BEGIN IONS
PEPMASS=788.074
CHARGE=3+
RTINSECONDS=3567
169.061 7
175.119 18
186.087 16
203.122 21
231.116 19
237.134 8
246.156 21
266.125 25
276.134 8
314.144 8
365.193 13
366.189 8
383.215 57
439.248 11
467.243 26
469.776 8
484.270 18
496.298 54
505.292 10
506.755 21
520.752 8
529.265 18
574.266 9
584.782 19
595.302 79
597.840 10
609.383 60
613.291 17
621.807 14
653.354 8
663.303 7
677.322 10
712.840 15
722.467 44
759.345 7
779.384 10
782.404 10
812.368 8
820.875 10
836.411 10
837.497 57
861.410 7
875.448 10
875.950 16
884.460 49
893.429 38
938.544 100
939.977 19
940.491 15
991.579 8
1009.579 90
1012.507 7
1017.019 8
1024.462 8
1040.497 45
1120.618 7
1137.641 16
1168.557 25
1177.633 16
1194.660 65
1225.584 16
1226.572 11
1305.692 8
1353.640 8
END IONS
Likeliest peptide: VMVHQPSGGFQGQATDILIHAR
Confidence in the match: 99%
Modifications: none
Molecular formula: C103H164N32O30S
Cleavages seen: 19 of 21
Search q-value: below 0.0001
Source protein: ATP-dependent Clp protease proteolytic subunit (clpP, A1B1H6)
Protein positions: 129-150
Neutral mass: 2361.200 Da
Annotation:
175.119: y1
246.156: y2
383.215: y3
496.298: y4
609.383: y5
722.467: y6
837.497: y7
938.544: y8
469.776: y8++
1009.579: y9
505.292: y9++
1137.641: y10
1194.660: y11
884.460: y17++
1017.019: y19++
231.116: b2
467.243: b4
595.302: b5
779.384: b7
836.411: b8
893.429: b9
1040.497: b10
520.752: b10++
1168.557: b11
584.782: b11++
1225.584: b12
613.291: b12++
1353.640: b13
677.322: b13++
712.840: b14++
820.875: b16++
366.189: y3-NH3
1120.618: y10-NH3
1177.633: y11-NH3
1305.692: y12-NH3
653.354: y12-NH3++
875.448: y17-H2O++
875.950: y17-NH3++
939.977: y18-NH3++
812.368: b16-NH3++
203.122: a2
439.248: a4
1012.507: a10
782.404: prec-NH3+++
186.087: int QG
237.134: int VH
266.125: int HQ
276.134: int FQ
314.144: int QGQ
365.193: int VHQ
574.266: int PSGGFQ

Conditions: Sample from Paracoccus denitrificans SD1. Sample details: material: cells. The digestion used trypsin. Fragment spectra were generated by HCD and measured on Orbitrap Exploris 480.